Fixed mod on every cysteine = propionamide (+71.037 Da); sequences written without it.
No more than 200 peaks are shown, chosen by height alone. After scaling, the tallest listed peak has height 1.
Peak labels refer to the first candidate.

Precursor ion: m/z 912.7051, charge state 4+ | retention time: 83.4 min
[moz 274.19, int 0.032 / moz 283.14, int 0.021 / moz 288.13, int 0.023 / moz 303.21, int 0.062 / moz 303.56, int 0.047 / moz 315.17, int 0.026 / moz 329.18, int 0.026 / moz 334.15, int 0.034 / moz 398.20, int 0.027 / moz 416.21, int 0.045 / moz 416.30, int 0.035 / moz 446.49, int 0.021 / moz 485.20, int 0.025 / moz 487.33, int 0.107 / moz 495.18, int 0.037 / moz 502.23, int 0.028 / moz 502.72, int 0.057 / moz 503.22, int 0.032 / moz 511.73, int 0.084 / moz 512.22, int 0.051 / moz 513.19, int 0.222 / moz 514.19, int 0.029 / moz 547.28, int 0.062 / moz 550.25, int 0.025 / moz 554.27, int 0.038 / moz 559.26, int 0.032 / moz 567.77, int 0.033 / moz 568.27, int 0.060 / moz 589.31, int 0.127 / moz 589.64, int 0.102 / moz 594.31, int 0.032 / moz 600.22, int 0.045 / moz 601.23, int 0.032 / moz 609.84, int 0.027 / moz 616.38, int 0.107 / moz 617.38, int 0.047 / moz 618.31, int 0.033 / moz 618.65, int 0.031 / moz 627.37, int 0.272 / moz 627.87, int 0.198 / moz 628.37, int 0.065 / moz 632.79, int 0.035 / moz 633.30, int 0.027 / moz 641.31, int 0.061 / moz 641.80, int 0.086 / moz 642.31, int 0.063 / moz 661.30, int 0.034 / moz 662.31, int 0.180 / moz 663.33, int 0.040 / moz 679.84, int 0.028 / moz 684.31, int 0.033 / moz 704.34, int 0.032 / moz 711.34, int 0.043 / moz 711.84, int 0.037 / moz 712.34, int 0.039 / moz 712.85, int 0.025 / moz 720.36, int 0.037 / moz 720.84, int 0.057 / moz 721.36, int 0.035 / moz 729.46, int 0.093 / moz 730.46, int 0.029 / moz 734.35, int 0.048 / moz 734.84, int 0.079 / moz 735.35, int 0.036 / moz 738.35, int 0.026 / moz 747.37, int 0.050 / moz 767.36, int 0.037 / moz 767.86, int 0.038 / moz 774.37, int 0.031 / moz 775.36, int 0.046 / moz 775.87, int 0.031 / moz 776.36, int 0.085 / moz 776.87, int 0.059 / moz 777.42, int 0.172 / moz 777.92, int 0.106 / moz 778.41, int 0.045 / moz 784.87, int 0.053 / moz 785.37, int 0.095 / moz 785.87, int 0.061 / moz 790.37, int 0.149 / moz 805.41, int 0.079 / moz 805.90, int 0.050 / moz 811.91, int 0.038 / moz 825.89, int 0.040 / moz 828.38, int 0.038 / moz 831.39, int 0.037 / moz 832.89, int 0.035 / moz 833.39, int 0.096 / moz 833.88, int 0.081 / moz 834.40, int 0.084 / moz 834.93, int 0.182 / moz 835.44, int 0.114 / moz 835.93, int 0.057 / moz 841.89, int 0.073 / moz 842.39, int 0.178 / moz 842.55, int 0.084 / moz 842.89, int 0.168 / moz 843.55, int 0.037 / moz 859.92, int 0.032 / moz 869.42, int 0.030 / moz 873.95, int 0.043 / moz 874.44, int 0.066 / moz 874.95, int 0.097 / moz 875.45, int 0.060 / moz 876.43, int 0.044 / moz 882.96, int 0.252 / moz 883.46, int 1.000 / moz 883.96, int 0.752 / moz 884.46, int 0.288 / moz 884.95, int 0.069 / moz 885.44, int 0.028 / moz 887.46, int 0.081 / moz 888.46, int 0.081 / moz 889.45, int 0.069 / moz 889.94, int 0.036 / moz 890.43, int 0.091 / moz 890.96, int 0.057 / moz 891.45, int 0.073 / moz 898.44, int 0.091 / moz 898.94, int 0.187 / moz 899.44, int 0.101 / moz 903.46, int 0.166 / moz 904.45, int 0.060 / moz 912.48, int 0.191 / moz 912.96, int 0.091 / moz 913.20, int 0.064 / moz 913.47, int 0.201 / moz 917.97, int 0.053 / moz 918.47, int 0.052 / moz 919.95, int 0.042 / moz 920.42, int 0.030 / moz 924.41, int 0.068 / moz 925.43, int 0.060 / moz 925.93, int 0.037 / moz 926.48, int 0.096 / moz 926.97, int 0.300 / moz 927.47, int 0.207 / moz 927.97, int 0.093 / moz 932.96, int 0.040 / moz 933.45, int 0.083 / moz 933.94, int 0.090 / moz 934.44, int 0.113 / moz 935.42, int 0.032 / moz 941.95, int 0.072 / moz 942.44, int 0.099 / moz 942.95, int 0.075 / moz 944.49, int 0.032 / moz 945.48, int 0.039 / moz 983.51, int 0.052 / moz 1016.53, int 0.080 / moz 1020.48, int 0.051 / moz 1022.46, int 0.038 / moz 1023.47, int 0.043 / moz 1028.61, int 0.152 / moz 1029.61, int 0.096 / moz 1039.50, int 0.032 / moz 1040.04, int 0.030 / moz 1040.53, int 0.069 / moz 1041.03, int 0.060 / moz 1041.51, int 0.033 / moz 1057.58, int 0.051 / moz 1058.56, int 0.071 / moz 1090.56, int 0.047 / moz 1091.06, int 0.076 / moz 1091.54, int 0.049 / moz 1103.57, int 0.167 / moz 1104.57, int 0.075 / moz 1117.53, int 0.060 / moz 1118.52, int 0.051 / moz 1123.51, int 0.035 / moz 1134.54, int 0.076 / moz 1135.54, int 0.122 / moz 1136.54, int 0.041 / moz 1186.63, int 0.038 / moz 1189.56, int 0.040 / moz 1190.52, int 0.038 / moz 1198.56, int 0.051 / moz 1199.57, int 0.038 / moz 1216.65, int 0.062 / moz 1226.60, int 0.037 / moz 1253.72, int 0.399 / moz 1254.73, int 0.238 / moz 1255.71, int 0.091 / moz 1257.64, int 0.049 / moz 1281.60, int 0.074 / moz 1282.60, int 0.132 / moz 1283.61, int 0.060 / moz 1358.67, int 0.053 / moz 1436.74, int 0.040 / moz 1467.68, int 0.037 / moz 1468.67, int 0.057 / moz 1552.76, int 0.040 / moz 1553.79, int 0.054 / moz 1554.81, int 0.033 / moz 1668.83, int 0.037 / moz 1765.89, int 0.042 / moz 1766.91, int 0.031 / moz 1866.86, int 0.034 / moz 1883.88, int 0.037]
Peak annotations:
mz,ion
303.21,y2
416.30,y3
487.33,y4
616.38,y5
729.46,y6
842.55,y7
1028.61,y9
1253.72,y11
627.37,y11++
777.42,y15++
1668.83,y16
834.93,y16++
1765.89,y17
883.46,y17++
589.31,y17+++
926.97,y18++
618.31,y18+++
983.51,y19++
1040.53,y20++
1091.06,y21++
1257.64,y23++
1091.54,y30+++
1134.54,b11
567.77,b11++
1281.60,b12
641.31,b12++
1467.68,b13
734.35,b13++
784.87,b14++
841.89,b15++
898.44,b16++
941.95,b17++
831.39,b24+++
874.44,y17-H2O++
874.95,y17-NH3++
917.97,y18-H2O++
502.23,b10-H2O++
502.72,b10-NH3++
1117.53,b11-NH3
559.26,b11-NH3++
632.79,b12-NH3++
776.36,b14-NH3++
832.89,b15-H2O++
833.39,b15-NH3++
889.45,b16-H2O++
932.96,b17-H2O++
933.45,b17-NH3++
283.14,int(PQG)
288.13,int(WT)
315.17,int(NLS)
329.18,int(TNL)
334.15,int(FW)
416.21,int(TNLS)
513.19,int(PN[+0.9840]GGGE)
503.22,b10-NH3++ iso1
514.19,int(PN[+0.9840]GGGE) iso1
589.64,y17+++ iso1
617.38,y5 iso1
618.65,y18+++ iso1
627.87,y11++ iso1
628.37,y11++ iso2
633.30,b12-NH3++ iso1
777.92,y15++ iso1
785.37,b14++ iso1
785.87,b14++ iso2
835.44,y16++ iso1
835.93,y16++ iso2
843.55,y7 iso1
875.45,y17-NH3++ iso1
883.96,y17++ iso1
884.46,y17++ iso2
889.94,b16-H2O++ iso1
898.94,b16++ iso1
899.44,b16++ iso2
918.47,y18-H2O++ iso1
927.47,y18++ iso1
927.97,y18++ iso2
942.44,b17++ iso1
942.95,b17++ iso2
1029.61,y9 iso1
1041.03,y20++ iso1
1118.52,b11-NH3 iso1
1254.73,y11 iso1
1468.67,b13 iso1
1766.91,y17 iso1
What it could be:
* FNGGGHINHSIFWTNLSPN[+0.9840]GGGEPQGELLEAIKR - 95%
Modifications: deamidation on N19
Elemental formula: C162H243N47O50
Calculated mass: 3646.7917 Da
Precursor error: -0.1 ppm
Explained intensity: 56%
Bonds covered: 19 of 33
From protein: Superoxide dismutase [Mn], mitochondrial (SOD2, P41976)
Protein positions: 90-123
Observed mass: 3646.791 Da

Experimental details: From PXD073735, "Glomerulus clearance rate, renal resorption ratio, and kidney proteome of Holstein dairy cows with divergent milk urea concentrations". organism=Bos taurus. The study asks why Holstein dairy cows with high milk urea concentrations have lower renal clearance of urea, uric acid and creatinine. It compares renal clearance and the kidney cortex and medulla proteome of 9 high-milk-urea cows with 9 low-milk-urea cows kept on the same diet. The sample: strain: German Holstein; material: kidney cortex and medulla; medium: total mixed ration, 15% crude protein. Proteins were subjected to digestion with trypsin. The instrument used was Q Exactive HF.